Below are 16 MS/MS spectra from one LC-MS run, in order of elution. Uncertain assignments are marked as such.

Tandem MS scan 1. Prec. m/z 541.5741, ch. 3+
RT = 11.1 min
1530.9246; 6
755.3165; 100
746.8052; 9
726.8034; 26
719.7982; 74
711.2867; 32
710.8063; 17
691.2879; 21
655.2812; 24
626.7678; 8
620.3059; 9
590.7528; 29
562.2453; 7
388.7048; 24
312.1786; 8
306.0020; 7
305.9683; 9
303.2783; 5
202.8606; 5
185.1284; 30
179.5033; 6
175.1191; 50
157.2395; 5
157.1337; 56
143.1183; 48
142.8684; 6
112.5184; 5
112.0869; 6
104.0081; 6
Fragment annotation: 175.12: y1 +R, 312.18: y2 +H, 620.31: y4 +H(cam)N, 388.70: y5²⁺ +R, 590.75: y8²⁺ +C(cam)ED, 655.28: y9²⁺ +E, 719.80: y10²⁺ +E, 755.32: y11²⁺ +A, 185.13: b2 +LA, 711.29: y10-NH3²⁺, 746.81: y11-NH3²⁺, 157.13: a2, 112.09: imm. R-NH3
Best candidate: LAEEC(cam)EDRH(cam)NHR
Confidence: 65%
Other contenders: LAEEC(cam)EDRHNH(cam)R (5%); something else (30%)

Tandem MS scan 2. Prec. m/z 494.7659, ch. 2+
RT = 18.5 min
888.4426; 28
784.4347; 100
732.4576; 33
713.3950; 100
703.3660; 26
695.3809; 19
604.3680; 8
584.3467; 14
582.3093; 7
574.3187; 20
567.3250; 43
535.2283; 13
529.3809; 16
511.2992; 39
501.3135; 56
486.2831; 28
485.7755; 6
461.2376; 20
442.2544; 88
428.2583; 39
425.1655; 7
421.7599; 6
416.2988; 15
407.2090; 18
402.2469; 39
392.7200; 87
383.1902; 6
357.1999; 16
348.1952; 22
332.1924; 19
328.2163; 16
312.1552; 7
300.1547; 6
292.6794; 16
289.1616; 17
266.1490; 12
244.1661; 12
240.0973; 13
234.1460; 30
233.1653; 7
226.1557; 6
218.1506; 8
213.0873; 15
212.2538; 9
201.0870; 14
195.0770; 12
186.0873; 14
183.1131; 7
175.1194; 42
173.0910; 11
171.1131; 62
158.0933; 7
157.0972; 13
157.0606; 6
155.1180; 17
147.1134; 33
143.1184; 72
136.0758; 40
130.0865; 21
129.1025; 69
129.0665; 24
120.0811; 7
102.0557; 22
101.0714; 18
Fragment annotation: 147.11: y1 +K, 218.15: y2 +A, 332.19: y3 +N, 461.24: y4 +E, 574.32: y5 +I, 703.37: y6 +E, 888.44: y8 +GQ, 157.10: b2 +VG, 130.09: y1-NH3, 407.21: y7-H2O²⁺, 129.10: a2, 101.07: imm. Q, 102.06: imm. E
Best candidate: VGQEIENAK isolated at M+1
Confidence: 85%
Other contenders: something else (15%)

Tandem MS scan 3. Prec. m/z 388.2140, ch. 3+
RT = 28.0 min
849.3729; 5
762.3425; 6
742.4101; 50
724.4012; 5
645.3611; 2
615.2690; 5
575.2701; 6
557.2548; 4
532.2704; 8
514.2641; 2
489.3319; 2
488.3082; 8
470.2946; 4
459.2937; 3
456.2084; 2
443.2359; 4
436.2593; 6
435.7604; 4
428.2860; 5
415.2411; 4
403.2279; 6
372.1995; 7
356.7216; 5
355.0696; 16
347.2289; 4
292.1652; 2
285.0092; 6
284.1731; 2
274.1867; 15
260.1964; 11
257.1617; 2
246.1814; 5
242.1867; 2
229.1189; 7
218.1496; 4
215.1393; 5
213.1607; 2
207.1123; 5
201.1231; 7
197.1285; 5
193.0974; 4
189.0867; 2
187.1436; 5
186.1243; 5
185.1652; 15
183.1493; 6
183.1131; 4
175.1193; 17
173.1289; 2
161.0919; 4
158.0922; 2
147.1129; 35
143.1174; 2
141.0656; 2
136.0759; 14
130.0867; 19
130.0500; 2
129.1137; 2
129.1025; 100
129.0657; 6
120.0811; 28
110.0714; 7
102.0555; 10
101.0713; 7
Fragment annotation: 175.12: y1 +R, 274.19: y2 +V, 403.23: y3 +E, 532.27: y4 +E, 645.36: y5 +I, 742.41: y6 +P, 435.76: y7²⁺ +K, 129.07: b2 +AG, 158.09: y1-NH3, 257.16: y2-NH3, 514.26: y4-H2O, 724.40: y6-H2O, 101.07: a2, 102.06: imm. E, 129.11: imm. R, 136.08: imm. Y, 436.26: y7²⁺ 13C
Best candidate: AGYKPIEEVR isolated at M+1
Confidence: 99%

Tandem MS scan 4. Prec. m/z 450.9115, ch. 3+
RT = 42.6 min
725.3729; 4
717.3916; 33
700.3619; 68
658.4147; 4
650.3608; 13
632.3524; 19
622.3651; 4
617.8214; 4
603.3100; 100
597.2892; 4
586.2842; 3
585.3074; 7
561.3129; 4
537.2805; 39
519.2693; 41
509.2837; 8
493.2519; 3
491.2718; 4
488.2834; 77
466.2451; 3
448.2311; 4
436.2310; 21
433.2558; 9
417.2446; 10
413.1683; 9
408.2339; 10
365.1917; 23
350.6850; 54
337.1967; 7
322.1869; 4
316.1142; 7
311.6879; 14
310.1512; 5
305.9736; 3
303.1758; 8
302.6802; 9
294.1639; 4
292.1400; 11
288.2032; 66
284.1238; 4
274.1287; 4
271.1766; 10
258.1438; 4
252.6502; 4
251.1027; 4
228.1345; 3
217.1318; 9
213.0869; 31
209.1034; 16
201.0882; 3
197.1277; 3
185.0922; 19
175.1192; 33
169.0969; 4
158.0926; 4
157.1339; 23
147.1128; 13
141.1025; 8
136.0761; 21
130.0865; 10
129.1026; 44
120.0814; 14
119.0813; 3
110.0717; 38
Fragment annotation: 175.12: y1 +R, 288.20: y2 +I, 417.24: y3 +E, 488.28: y4 +A, 603.31: y5 +D, 700.36: y6 +P, 350.69: y6²⁺, 228.13: b3 +AGV, 365.19: b4 +H, 436.23: b5 +A, 537.28: b6 +T, 650.36: b7 +I, 158.09: y1-NH3, 271.18: y2-NH3, 586.28: y5-NH3, 519.27: b6-H2O, 632.35: b7-H2O, 337.20: a4, 408.23: a5, 509.28: a6, 622.37: a7, 185.09: internal-PD-CO, 201.09: internal-AE, 209.10: internal-HA, 213.09: internal-PD, 284.12: internal-PDA, 292.14: internal-HAT-H2O, 310.15: internal-HAT, 316.11: internal-DAE, 413.17: internal-PDAE, 110.07: imm. H
Best candidate: AGVHATIPDAEIR isolated at M+1
Confidence: 99%

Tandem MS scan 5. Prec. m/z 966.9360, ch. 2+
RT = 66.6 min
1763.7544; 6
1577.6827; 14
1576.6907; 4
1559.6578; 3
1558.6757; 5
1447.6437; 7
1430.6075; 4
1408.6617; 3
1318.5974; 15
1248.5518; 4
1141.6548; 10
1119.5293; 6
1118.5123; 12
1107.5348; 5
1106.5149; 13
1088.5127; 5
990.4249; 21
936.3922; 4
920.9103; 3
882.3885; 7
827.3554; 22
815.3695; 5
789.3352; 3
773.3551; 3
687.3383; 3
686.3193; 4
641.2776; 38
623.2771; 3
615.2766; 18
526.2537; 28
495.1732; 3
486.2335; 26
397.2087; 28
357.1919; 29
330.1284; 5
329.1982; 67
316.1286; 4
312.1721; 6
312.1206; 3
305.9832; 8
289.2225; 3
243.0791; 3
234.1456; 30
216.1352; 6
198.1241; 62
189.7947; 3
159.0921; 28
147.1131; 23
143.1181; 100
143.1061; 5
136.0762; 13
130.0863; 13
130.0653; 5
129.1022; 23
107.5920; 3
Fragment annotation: 147.11: y1 +K, 234.15: y2 +S, 397.21: y3 +Y, 526.25: y4 +E, 641.28: y5 +D, 827.36: y6 +W, 990.42: y7 +Y, 1118.51: y8 +K, 1318.60: y10 +AE, 1447.64: y11 +E, 1576.69: y12 +E, 357.19: b2 +(cam)-LW, 486.23: b3 +E, 615.28: b4 +E, 686.32: b5 +A, 815.37: b6 +E, 1106.51: b8 +KY, 129.10: y1-H2O, 130.09: y1-NH3, 216.14: y2-H2O, 623.28: y5-H2O, 1430.61: y11-NH3, 1558.68: y12-H2O, 1559.66: y12-NH3, 1088.51: b8-H2O, 143.12: a1, 329.20: a2, 312.12: internal-EEA-H2O, 316.13: internal-WE, 330.13: internal-EEA, 495.17: internal-DEYS, 136.08: imm. Y, 159.09: imm. W
Best candidate: (cam)-LWEEAEKYWDEYSK
Confidence: 70%
Other contenders: something else (30%)

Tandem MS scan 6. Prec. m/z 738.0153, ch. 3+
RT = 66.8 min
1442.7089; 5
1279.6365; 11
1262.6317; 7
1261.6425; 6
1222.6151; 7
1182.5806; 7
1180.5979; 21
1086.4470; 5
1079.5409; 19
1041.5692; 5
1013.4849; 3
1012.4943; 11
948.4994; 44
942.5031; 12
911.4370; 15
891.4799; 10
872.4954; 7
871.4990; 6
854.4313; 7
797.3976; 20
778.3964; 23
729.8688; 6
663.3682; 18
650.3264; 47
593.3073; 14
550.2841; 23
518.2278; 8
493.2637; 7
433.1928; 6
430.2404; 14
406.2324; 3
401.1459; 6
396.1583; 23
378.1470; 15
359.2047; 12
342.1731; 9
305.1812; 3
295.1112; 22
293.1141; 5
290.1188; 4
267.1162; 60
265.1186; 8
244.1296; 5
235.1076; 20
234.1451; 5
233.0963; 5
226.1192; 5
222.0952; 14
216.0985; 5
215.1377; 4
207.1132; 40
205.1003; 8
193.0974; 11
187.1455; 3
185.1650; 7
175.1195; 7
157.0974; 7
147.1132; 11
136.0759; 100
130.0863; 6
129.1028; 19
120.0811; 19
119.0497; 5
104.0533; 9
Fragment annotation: 175.12: y1 +R, 359.20: y3 +PS, 430.24: y4 +A, 593.31: y5 +Y, 650.33: y6 +G, 797.40: y7 +F, 911.44: y8 +N, 1012.49: y9 +T, 1222.62: y11 +PL, 1279.64: y12 +G, 1442.71: y13 +Y, 235.11: b2 +YA, 342.17: y3-NH3, 1261.64: y12-H2O, 1262.63: y12-NH3, 207.11: a2, 187.15: internal-LT-CO, 215.14: internal-LT, 216.10: internal-TN, 244.13: internal-N(deam)K, 265.12: internal-YE-CO, 293.11: internal-YE, 120.08: imm. F, 136.08: imm. Y
Best candidate: YAYEN(deam)KYGPLTNFGYAPSR
Confidence: 85%
Other contenders: something else (15%)

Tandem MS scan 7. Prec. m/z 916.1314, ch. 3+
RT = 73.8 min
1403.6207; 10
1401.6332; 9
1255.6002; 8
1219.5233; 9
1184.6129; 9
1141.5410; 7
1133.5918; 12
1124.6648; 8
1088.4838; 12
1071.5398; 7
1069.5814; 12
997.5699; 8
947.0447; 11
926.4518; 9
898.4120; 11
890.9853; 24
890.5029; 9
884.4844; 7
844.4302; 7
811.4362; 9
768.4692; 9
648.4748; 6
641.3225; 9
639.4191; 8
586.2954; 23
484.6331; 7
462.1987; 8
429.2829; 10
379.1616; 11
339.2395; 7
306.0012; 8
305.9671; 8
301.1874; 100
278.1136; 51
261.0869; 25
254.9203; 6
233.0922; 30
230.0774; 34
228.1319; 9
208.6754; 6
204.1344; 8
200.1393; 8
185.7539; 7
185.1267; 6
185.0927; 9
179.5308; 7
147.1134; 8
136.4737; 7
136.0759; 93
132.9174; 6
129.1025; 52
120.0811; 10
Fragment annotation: 147.11: y1 +K, 204.13: y2 +G, 301.19: y3 +P, 429.28: y4 +K, 639.42: y6 +PI, 768.47: y7 +E, 1124.66: y10 +KLD, 890.50: y16²⁺, 947.04: y17²⁺ +I, 1133.59: y20²⁺ +EN(deam)E, 278.11: b2 +YN, 379.16: b3 +T, 129.10: y1-H2O, 261.09: b2-NH3, 462.20: b4-H2O, 185.13: internal-IA, 230.08: internal-ND, 339.24: internal-PIK, 136.08: imm. Y
Best candidate: YNTTEN(deam)EIAELNDIKLDEPIKPGK isolated at M+1
Confidence: 55%
Other contenders: YNTTENEIAELN(deam)DIKLDEPIKPGK isolated at M+1 (35%)

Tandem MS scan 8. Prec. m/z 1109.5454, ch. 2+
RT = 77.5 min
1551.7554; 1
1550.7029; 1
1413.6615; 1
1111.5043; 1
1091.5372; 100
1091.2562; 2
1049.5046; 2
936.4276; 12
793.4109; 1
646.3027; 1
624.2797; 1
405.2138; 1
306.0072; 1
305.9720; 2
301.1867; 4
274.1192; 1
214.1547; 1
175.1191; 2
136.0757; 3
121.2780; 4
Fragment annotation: 301.19: y3 +PGK, 624.28: y5 +C(cam)Y, 1111.50: y10, 405.21: b3 +QLY, 936.43: y8-NH3, 214.15: a2, 136.08: imm. Y
Best candidate: QLYETGITSIASETVC(cam)YPGK isolated at M+1
Confidence: 60%
Other contenders: something else (40%)

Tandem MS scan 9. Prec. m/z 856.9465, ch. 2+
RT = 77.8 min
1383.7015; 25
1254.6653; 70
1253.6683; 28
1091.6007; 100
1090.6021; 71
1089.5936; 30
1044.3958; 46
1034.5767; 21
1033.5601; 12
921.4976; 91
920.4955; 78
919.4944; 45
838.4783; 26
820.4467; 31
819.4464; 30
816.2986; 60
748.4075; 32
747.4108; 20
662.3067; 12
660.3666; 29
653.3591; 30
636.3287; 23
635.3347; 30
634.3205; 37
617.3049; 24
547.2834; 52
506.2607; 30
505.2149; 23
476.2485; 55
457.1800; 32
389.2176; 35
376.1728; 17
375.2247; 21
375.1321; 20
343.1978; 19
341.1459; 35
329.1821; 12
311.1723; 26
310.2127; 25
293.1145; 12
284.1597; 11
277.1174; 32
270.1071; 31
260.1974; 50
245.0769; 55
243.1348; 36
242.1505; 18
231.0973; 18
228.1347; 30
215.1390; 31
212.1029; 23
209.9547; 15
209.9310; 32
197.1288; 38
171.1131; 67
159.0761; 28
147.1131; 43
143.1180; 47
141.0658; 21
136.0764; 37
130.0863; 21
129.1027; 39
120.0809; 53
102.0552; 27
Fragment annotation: 147.11: y1 +K, 260.20: y2 +I, 375.22: y3 +D, 506.26: y4 +M, 634.32: y5 +Q, 747.41: y6 +I, 919.49: y8 +TA, 1089.59: y10 +GI, 171.11: b2 +VA, 228.13: b3 +G, 329.18: b4 +T, 129.10: y1-H2O, 130.09: y1-NH3, 311.17: b4-H2O, 143.12: a2, 343.20: internal-GITA, 375.13: internal-QMD, 102.06: imm. E, 136.08: imm. Y, 748.41: y6 13C, 920.50: y8 13C, 921.50: y8 13C2, 1090.60: y10 13C, 1091.60: y10 13C2
Best candidate: VAGTEYGITAIQMDIK isolated at M+3
Confidence: 99%

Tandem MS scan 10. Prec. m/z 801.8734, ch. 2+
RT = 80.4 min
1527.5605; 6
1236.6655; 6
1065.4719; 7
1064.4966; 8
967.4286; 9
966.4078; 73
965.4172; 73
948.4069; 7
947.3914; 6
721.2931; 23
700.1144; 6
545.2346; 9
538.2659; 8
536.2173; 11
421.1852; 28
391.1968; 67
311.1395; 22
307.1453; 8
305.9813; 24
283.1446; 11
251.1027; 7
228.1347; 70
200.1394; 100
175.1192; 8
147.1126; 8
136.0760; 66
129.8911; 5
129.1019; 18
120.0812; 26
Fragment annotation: 147.11: y1 +K, 307.15: y2 +C(cam), 421.19: y3 +N, 536.22: y4 +D, 721.29: y6 +GQ, 965.42: y8 +PF, 1064.50: y9 +V, 228.13: b2 +NI, 391.20: b3 +Y, 538.27: b4 +F, 129.10: y1-H2O, 947.39: y8-H2O, 200.14: a2, 283.14: internal-YF-CO, 311.14: internal-YF, 545.23: internal-PFGQD, 120.08: imm. F, 136.08: imm. Y
Best candidate: NIYFVPFGQDNC(cam)K isolated at M+1
Confidence: 99%

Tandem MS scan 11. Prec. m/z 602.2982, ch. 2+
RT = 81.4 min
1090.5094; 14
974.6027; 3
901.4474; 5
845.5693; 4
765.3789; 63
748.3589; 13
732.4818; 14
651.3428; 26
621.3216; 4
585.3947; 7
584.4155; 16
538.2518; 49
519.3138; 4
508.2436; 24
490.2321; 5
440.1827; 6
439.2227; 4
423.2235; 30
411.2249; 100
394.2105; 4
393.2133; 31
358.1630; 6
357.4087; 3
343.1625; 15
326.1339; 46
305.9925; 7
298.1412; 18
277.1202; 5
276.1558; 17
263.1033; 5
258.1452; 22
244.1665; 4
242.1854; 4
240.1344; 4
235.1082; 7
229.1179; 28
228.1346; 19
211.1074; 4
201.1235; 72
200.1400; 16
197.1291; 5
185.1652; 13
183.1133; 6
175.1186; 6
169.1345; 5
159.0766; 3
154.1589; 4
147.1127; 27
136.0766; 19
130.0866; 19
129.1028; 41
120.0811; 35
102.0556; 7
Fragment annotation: no assignments
Best candidate: unidentified

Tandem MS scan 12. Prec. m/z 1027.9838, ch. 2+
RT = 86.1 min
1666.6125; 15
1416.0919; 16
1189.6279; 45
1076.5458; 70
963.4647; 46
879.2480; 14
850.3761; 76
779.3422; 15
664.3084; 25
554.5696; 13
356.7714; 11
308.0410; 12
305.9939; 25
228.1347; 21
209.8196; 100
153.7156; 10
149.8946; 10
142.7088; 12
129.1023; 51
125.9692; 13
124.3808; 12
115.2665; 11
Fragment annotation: 664.31: y6, 779.34: y7 +D, 850.38: y8 +A, 963.46: y9 +L, 1076.55: y10 +L, 1189.63: y11 +I, 129.10: y1-H2O
Best candidate: SDSNENAFILLADDSDSIK isolated at M+1
Confidence: 90%

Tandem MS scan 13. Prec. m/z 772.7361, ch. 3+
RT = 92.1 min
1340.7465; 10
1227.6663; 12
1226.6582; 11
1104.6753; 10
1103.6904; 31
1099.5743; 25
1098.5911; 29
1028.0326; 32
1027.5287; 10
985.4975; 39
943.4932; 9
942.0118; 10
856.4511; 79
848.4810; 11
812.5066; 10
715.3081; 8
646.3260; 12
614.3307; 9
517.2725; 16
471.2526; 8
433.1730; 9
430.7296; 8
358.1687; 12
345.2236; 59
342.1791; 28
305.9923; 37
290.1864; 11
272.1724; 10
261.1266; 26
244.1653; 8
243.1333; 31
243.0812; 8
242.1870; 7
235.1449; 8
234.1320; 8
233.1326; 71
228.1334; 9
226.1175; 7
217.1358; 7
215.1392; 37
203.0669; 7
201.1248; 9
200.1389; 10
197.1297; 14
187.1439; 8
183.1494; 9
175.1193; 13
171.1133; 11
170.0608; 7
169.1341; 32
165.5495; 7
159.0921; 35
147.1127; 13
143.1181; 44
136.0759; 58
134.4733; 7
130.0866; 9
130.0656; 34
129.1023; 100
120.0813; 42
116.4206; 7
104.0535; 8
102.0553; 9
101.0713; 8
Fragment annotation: 175.12: y1 +R, 345.22: y3 +GI, 517.27: y5 +GD, 646.33: y6 +E, 856.45: y8 +PI, 985.50: y9 +E, 1098.59: y10 +I, 1226.66: y11 +K, 848.48: y16²⁺, 1027.53: y19²⁺ +GDW, 261.13: b2 +M(ox)L, 433.17: b4 +GD, 197.13: b2-CH4SO, 233.13: a2, 102.06: imm. E, 104.05: imm. M, 159.09: imm. W, 1028.03: y19²⁺ 13C, 1227.67: y11 13C
Best candidate: M(ox)LGDWGAEVIKIEPIEGDGIR isolated at M+2
Confidence: 99%

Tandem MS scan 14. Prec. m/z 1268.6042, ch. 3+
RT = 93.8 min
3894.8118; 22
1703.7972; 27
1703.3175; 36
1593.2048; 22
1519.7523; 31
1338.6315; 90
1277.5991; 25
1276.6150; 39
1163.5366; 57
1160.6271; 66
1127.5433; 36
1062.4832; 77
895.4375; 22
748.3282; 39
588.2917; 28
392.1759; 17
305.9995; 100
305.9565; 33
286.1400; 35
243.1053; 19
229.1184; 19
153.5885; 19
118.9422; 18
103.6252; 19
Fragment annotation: 392.18: y3 +C(cam)GR, 588.29: y5 +PV, 748.33: y6 +C(cam), 1062.48: y9 +SNI, 1163.54: y10 +T, 1276.62: y11 +I, 1519.75: y14 +SGV, 1338.63: y24²⁺, 1703.32: y31²⁺, 229.12: b2 +DL, 286.14: b3 +G, 895.44: b17-H2O²⁺
Best candidate: DLGIGYGSIN(deam)HPVDRDPIC(cam)GFSGVITSNIC(cam)PVC(cam)GR
Confidence: 50%
Other contenders: DLGIGYGSINHPVDRDPIC(cam)GFSGVITSNIC(cam)PVC(cam)GR isolated at M+1 (40%)

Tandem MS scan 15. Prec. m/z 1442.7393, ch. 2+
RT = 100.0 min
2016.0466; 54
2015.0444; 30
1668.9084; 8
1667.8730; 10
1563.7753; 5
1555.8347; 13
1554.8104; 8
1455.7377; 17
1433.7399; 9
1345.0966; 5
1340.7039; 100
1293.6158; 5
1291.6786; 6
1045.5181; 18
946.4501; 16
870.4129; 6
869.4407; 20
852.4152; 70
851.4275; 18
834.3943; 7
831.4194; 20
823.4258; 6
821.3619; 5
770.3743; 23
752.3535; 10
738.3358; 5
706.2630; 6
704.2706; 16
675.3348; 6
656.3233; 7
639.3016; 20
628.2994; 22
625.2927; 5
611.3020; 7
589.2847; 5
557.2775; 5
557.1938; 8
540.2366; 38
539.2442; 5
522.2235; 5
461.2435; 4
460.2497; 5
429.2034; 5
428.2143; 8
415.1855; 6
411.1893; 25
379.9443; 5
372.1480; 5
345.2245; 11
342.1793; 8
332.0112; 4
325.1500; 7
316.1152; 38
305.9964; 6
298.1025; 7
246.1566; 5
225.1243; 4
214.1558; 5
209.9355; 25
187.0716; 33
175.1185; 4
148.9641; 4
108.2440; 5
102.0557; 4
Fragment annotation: 175.12: y1 +R, 246.16: y2 +A, 345.22: y3 +V, 460.25: y4 +D, 589.28: y5 +E, 831.42: y7 +EL, 946.45: y8 +D, 1045.52: y9 +V, 1340.70: y12 +PVV, 1455.74: y13 +D, 1554.81: y14 +V, 1667.87: y15 +I, 2015.04: y18 +PSY, 428.21: b4, 656.32: b6 +EV, 770.37: b7 +N, 869.44: b8 +V, 225.12: b2-NH3, 411.19: b4-NH3, 539.24: b5-H2O, 540.24: b5-NH3, 639.30: b6-NH3, 752.35: b7-H2O, 851.43: b8-H2O, 852.42: b8-NH3, 214.16: a2, 1433.74: precursor-NH3²⁺, 187.07: internal-GE, 298.10: internal-GEE-H2O, 316.12: internal-GEE, 415.19: internal-GEEV, 461.24: internal-PSYI, 675.33: internal-PSYIVD, 102.06: imm. E, 2016.05: y18 13C
Best candidate: QIGEEVNVPSYIVDPVVVDELEDVAR isolated at M+1
Confidence: 99%

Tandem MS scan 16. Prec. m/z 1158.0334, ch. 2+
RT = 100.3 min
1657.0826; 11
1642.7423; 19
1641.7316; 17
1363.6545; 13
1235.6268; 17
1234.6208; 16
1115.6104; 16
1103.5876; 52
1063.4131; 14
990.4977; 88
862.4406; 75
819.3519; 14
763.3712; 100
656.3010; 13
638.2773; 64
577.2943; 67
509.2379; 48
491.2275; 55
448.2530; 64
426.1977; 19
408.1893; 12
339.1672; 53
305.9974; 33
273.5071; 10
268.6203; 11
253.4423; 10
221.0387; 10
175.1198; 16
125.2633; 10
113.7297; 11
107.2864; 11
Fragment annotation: 175.12: y1 +R, 448.25: y4 +SSV, 577.29: y5 +E, 763.37: y6 +W, 862.44: y7 +V, 990.50: y8 +Q, 1103.59: y9 +L, 1234.62: y10 +M, 1363.65: y11 +E, 1641.73: y13 +YD, 339.17: b3-NH3, 426.20: b4-NH3, 656.30: b6-NH3, 819.35: b7-NH3, 1063.41: b9-NH3, 1235.63: y10 13C, 1642.74: y13 13C
Best candidate: QINSTEYDEMLQVWESSVR isolated at M+1
Confidence: 85%
Other contenders: Q(deam)INSTEYDEMLQVWESSVR (10%)

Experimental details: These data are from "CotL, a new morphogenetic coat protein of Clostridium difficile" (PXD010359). The sample analysed here came from Clostridioides difficile 630. Recorded for this sample: strain: 630; material: spores; extract: total spore proteins, urea 8 M. Cleavage enzyme: trypsin. Measured on Q Exactive HF (HCD).